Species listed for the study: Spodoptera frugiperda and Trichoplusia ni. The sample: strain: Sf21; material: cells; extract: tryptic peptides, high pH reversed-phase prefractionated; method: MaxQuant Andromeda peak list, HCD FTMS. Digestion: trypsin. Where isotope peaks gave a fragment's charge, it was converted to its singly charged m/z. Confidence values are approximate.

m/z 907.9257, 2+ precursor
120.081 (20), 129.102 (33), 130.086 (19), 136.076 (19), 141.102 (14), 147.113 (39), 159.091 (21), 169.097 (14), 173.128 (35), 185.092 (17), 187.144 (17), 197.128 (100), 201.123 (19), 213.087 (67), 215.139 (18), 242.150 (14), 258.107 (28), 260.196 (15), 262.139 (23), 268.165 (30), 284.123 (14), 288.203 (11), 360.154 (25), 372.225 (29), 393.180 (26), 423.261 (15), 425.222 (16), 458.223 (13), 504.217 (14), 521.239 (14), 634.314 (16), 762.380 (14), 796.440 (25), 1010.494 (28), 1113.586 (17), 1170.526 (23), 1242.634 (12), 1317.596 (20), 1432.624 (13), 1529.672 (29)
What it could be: {"ITAPDFC[Carbamidomethyl]TFQLQMDK": "near certain"}
Modifications: carbamidomethylation on C7 | Theoretical neutral mass: 1813.8379 Da | Observed mass: 1813.837 Da
Matched peaks: b2-H2O = 197.128, PD internal = 213.087, y1 = 147.113, y1-H2O = 129.102, b3-H2O = 268.165, y12 = 1529.672, y8 = 1010.494, y3 = 393.180, PDF internal = 360.154, y9 = 1170.526, y2 = 262.139, y10 = 1317.596, F immonium = 120.081, y1-NH3 = 130.086, b2 = 215.139, PD-CO internal = 185.092, a2 = 187.144, QL internal = 242.150, AP-CO internal = 141.102, APD internal = 284.123, AP internal = 169.097, y6 = 762.380, y4 = 521.239, y11 = 1432.624